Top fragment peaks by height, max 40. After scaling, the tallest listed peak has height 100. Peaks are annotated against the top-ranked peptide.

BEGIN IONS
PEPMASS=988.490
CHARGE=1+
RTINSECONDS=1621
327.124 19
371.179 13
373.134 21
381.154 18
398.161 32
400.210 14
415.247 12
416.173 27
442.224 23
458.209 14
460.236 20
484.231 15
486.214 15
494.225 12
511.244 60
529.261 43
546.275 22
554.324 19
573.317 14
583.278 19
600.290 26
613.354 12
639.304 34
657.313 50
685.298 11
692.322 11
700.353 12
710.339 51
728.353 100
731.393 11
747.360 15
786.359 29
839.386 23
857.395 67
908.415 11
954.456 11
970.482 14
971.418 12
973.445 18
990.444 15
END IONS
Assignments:
b4-H2O+	398.16
int(QSAL)	400.21
b4+	416.17
y4-H2O+	442.22
y4+	460.24
b5-H2O+	511.24
b5+	529.26
y5+	573.32
b6-H2O+	639.30
b6+	657.31
a7+	700.35
b7-H2O+	710.34
b7+	728.35
y7+	731.39
b8-H2O+	839.39
b8+	857.40
precursor-H2O+	970.48
Best match: EQSALQAEL
Posterior probability: 99%
Alternative assignments: none found
Monoisotopic mass: 987.4873 Da; Matched intensity: 62%; Backbone bonds with an ion: 6 of 8; Observed mass: 987.483 Da; Order taken from the database: E1-Q2, S3-A4

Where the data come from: The biological source of the sample is Homo sapiens. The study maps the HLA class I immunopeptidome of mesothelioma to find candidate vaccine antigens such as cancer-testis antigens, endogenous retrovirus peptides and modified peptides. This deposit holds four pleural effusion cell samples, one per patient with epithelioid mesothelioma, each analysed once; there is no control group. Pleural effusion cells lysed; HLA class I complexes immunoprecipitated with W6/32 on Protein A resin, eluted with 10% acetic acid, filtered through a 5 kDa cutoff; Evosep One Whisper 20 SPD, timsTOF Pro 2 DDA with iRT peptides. Sample details: material: pleural effusion cells; clinical group: epithelioid malignant pleural mesothelioma; extract: HLA class I peptides (W6/32 immunoprecipitation). Protease digestion: not performed. The measurements were made on Bruker Daltonics timsTOF series.